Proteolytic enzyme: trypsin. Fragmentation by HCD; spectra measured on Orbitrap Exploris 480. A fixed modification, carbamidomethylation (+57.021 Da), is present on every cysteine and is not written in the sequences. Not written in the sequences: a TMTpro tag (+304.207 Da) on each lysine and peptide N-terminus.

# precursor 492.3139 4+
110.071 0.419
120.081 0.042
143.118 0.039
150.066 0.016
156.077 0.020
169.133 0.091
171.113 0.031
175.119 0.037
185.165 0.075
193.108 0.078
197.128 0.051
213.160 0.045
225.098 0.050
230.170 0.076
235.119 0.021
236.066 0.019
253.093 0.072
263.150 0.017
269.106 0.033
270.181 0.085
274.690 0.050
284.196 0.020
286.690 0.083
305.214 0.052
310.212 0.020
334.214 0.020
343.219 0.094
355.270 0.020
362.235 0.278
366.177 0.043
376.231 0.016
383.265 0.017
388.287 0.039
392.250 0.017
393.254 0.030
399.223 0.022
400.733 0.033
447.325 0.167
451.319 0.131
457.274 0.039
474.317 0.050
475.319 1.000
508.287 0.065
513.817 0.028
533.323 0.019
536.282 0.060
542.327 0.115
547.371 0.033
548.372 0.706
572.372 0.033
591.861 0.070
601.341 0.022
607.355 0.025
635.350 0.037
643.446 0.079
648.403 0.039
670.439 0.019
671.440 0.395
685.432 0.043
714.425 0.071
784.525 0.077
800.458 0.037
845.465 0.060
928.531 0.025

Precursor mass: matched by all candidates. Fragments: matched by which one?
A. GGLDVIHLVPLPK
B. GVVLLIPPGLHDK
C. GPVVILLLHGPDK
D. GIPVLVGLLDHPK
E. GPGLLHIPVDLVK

Choice D, GIPVLVGLLDHPK.

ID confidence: firm, 99%
Fragment annotation: y1 (451.319) | y2 (548.372) | y2++ (274.690) | y3 (685.432) | y3++ (343.219) | y4 (800.458) | y4++ (400.733) | y5++ (457.274) | y6++ (513.817) | y7++ (542.327) | y8++ (591.861) | y9++ (648.403) | b1 (362.235) | b2 (475.319) | b3 (572.372) | b4 (671.440) | b5 (784.525) | y7-H2O++ (533.323) | a2 (447.325) | a4 (643.446) | internal-GL-CO (143.118) | internal-PV-CO (169.133) | internal-GL (171.113) | internal-VL-CO (185.165) | internal-PV (197.128) | internal-VL (213.160) | internal-DH-CO (225.098) | internal-HP (235.119) | internal-DH (253.093) | internal-LVG (270.181) | internal-GLL (284.196) | internal-IPV (310.212) | internal-LDH (366.177) | internal-LVGL (383.265) | internal-GLLD (399.223) | immonium H (110.071) | intact tag (305.214)